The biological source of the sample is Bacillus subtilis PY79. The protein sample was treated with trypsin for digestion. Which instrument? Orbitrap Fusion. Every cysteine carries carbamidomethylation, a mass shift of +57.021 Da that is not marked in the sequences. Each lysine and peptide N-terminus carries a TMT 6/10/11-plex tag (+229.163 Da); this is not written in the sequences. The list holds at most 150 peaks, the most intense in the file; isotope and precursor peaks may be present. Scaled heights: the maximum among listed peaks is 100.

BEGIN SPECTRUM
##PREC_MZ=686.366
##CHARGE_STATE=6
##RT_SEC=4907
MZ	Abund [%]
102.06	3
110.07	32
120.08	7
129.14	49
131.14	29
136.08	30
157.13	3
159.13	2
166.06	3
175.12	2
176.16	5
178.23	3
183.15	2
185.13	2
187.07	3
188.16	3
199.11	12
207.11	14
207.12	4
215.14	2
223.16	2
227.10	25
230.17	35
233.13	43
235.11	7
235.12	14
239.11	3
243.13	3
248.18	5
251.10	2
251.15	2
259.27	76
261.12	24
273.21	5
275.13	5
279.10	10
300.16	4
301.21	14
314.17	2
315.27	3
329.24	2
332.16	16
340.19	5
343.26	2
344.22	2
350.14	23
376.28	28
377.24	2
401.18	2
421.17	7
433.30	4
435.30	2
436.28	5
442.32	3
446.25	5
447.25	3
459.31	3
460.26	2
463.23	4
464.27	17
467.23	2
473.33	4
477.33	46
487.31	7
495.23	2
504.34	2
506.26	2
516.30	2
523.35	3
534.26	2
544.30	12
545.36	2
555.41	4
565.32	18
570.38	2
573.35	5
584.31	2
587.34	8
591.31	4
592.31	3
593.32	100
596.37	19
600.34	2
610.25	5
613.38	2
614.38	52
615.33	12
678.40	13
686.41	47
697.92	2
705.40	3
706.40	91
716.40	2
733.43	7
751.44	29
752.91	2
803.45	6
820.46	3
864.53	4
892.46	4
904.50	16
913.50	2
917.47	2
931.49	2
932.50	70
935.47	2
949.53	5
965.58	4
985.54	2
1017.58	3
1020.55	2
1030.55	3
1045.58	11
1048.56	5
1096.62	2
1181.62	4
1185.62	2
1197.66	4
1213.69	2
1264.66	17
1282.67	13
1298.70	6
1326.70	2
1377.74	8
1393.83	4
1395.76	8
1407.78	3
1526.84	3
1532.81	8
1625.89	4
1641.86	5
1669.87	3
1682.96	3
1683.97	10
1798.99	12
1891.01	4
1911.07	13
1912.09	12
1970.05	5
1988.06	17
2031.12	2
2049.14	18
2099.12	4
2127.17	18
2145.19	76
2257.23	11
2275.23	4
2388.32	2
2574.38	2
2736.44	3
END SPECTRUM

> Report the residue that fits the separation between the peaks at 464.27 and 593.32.
The match is glutamate (E): gap 129.05, residue mass 129.04.

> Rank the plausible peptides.
AYELPELPYAYDALEPHIDKETMTIHHTK
Conf.: 0.99
Other possibilities: none close

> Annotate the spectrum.
  102.06 Imm-E
  110.07 Imm-H
  129.14 reporter
  131.14 reporter
  136.08 Imm-Y
  157.13 internal AL-CO
  185.13 internal AL
  187.07 internal DA
  199.11 internal PE-CO
  207.11 internal YA-CO
  207.12 internal PH-CO
  215.14 internal TI
  227.10 internal PE
  230.17 intact tag
  233.13 internal PY-CO
  235.11 internal YA
  235.12 internal PH
  239.11 internal HT
  243.13 internal EL
  251.10 internal YD-CO
  251.15 y4^3+
  261.12 internal PY
  273.21 a1
  275.13 internal HH
  279.10 internal YD
  300.16 internal DAL
  301.21 b1
  314.17 internal ALE
  332.16 internal PYA
  340.19 internal ELP
  350.14 internal AYD
  376.28 y1
  421.17 internal AYDA
  436.28 a2
  459.31 y2-H2O
  463.23 internal PHID
  464.27 b2
  477.33 y2
  487.31 internal KE
  495.23 internal PYAY
  565.32 a3
  593.32 b3
  596.37 y3-H2O
  600.34 y11^3+
  610.25 internal PYAYD
  614.38 y3
  678.40 a4
  706.40 b4
  733.43 y4-H2O
  751.44 y4
  803.45 b5
  820.46 y17^3+
  864.53 y5
  904.50 a6
  932.50 b6
  949.53 internal PHIDKE
  965.58 y6
  1017.58 a7
  1045.58 b7
  1096.62 y7
  1197.66 y8
  1326.70 y9
  1683.97 y10
  1798.99 y11
  2031.12 y13-H2O
  2049.14 y13
  2257.23 y15-H2O
  2275.23 y15
  2388.32 y16
  2574.38 y18

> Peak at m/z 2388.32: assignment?
The peak at m/z 2388.32 comes from y16, that is, the last 16 residues (LEPHIDKETMTIHHTK), charge 1+.